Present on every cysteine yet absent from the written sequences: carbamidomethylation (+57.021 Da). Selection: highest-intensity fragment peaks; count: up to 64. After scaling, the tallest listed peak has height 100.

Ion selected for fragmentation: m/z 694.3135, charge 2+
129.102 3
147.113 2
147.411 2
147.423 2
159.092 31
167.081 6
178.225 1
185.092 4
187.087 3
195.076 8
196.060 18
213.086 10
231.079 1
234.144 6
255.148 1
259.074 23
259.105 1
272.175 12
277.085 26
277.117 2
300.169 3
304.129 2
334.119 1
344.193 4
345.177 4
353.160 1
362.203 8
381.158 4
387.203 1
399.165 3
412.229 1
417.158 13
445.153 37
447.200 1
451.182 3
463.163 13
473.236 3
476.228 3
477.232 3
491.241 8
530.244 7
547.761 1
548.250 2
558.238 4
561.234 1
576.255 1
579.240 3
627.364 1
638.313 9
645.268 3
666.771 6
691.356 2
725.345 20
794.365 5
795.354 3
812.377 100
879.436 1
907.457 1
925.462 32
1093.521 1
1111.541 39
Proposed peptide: EM[Oxidation]WISSFEQSK 99%
Formula: C61H90N14O21S; Calculated monoisotopic mass: 1386.6126 Da; Explained intensity: 81%; Cleavages seen: 9 of 10; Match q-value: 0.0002; Residues whose order the peaks leave open: E1-M2
Assigned peaks: y1-H2O = 129.102, y1 = 147.113, W immonium = 159.092, b2-CH4SO = 213.086, y2 = 234.144, b2-H2O = 259.074, int(FE-H2O) = 259.105, int(WI-CO) = 272.175, b2 = 277.085, int(FE) = 277.117, int(WI) = 300.169, int(M[Oxidation]W) = 334.119, y3-H2O = 344.193, y3-NH3 = 345.177, y3 = 362.203, int(WIS) = 387.203, b3-CH4SO = 399.165, b3-H2O = 445.153, int(M[Oxidation]WI) = 447.200, int(SSFE) = 451.182, b3 = 463.163, y4-H2O = 473.236, y4 = 491.241, y9-NH3^2 = 547.761, b4-H2O = 558.238, y5 = 638.313, b5-H2O = 645.268, y6 = 725.345, y7-H2O = 794.365, y7-NH3 = 795.354, y7 = 812.377, y8-H2O = 907.457, y8 = 925.462, y9-H2O = 1093.521, y9 = 1111.541

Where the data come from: Recorded for this sample: run type: standard; material: synthetic tryptic peptide pool. MS2 spectra: HCD, acquired on Orbitrap Fusion ETD. These are synthetic peptides, not a digest.